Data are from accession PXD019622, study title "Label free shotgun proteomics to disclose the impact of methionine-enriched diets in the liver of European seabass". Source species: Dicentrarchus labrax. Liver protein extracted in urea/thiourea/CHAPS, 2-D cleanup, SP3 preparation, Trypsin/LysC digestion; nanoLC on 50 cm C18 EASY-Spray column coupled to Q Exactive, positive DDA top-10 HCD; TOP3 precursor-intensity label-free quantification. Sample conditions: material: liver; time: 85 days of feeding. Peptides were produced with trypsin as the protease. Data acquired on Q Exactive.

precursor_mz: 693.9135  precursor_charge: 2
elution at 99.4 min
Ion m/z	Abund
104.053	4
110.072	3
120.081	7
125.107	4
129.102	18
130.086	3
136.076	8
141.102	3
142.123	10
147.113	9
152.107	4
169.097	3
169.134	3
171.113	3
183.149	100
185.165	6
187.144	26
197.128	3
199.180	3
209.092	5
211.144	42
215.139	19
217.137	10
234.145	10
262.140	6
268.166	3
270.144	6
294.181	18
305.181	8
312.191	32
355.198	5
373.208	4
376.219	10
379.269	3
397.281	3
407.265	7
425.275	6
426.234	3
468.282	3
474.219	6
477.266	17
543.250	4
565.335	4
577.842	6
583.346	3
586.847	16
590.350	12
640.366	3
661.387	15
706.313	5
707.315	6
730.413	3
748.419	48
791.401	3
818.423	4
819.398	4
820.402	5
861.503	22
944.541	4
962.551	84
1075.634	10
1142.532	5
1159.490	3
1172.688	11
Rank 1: LTPITLSAITAASK
Confidence in the match: very high, 99%
Molecular formula: C62H111N15O20; Share of listed intensity explained: 79%; Protein match: Electron transfer flavoprotein subunit alpha (etfa, A0A8C4FC33); Location: 34-47; Organism: Dicentrarchus labrax; Neutral mass: 1385.812 Da
Fragment matches: y1+ +K at 147.11, y2+ +S at 234.15, y3+ +A at 305.18, y4+ +A at 376.22, y5+ +T at 477.27, y6+ +I at 590.35, y7+ +A at 661.39, y8+ +S at 748.42, y9+ +L at 861.50, y10+ +T at 962.55, y11+ +I at 1075.63, y12+ +P at 1172.69, y12++ at 586.85, b2+ +LT at 215.14, b3+ +P at 312.19, b4+ +I at 425.28, y1-H2O+ at 129.10, y1-NH3+ at 130.09, y8-H2O+ at 730.41, y10-H2O+ at 944.54, y12-H2O++ at 577.84, b2-H2O+ at 197.13, b3-H2O+ at 294.18, b4-H2O+ at 407.27, a2+ at 187.14, a4+ at 397.28, internal PI-CO at 183.15, internal PI at 211.14, internal TLSA at 373.21, internal PITLSA at 583.35